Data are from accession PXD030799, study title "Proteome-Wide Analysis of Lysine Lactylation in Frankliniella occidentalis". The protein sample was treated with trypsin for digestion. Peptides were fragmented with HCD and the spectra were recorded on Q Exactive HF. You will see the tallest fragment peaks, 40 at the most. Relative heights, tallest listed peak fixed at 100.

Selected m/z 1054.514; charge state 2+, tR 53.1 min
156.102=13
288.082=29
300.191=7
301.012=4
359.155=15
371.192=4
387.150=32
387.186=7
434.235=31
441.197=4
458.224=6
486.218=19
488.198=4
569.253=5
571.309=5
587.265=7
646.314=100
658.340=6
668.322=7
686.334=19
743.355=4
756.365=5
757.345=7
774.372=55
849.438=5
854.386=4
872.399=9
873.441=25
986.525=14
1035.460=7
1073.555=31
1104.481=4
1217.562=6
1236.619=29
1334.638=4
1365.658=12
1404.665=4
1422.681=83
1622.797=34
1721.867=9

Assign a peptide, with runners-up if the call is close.
DGDVVK(lac)GEYSLVQPDGTTR
Assignment confidence: 90%

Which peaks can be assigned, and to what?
{"434.235": "y4", "646.314": "y6", "774.372": "y7", "873.441": "y8", "986.525": "y9", "1073.555": "y10", "1236.619": "y11", "1365.658": "y12", "1422.681": "y13", "1622.797": "y14", "1721.867": "y15", "288.082": "b3", "387.150": "b4", "486.218": "b5", "686.334": "b6", "743.355": "b7", "872.399": "b8", "1035.460": "b9", "1334.638": "b12", "756.365": "y7-18", "757.345": "y7-17", "1404.665": "y13-18", "668.322": "b6-18", "854.386": "b8-18", "1104.481": "b10-18", "1217.562": "b11-18", "359.155": "a4", "458.224": "a5", "658.340": "a6", "300.191": "int(VK(lac))", "371.192": "int(GDVV)", "387.186": "int(K(lac)GE)"}

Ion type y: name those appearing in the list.
y4, y6, y7, y8, y9, y10, y11, y12, y13, y14 and y15.

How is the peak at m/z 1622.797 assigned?
The identity of the m/z 1622.797 peak is y14: the last 14 residues (KGEYSLVQPDGTTR), charge 1+.